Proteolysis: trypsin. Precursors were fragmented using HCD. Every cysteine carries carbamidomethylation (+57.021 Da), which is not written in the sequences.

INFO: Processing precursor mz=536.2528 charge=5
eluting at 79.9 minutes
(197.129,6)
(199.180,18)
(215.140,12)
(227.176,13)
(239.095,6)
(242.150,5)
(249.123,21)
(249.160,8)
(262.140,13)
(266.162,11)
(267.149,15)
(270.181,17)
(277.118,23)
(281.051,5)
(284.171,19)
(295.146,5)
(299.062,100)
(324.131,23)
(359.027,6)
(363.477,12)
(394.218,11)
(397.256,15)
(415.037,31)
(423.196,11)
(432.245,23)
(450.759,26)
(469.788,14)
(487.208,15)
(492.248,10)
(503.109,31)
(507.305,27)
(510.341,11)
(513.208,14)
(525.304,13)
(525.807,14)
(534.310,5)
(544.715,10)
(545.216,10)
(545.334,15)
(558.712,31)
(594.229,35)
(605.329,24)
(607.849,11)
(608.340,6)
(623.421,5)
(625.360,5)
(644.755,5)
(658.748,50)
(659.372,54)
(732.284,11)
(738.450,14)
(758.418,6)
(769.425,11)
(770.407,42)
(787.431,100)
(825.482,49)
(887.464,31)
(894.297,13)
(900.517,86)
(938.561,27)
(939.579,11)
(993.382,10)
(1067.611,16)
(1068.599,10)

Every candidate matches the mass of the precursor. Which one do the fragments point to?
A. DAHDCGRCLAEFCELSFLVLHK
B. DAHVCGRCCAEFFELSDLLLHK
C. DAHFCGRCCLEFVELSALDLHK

B, i.e. DAHVCGRCCAEFFELSDLLLHK.

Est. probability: 99%
Labelled peaks:
284.171: y2 +HK
397.256: y3 +L
510.341: y4 +L
623.421: y5 +L
738.450: y6 +D
825.482: y7 +S
938.561: y8 +L
469.788: y8++
1067.611: y9 +E
534.310: y9++
607.849: y10++ +F
324.131: b3 +DAH
423.196: b4 +V
558.712: b9++
594.229: b10++ +A
658.748: b11++ +E
732.284: b12++ +F
266.162: y2-H2O
267.149: y2-NH3
525.304: y9-H2O++
525.807: y9-H2O++ isotope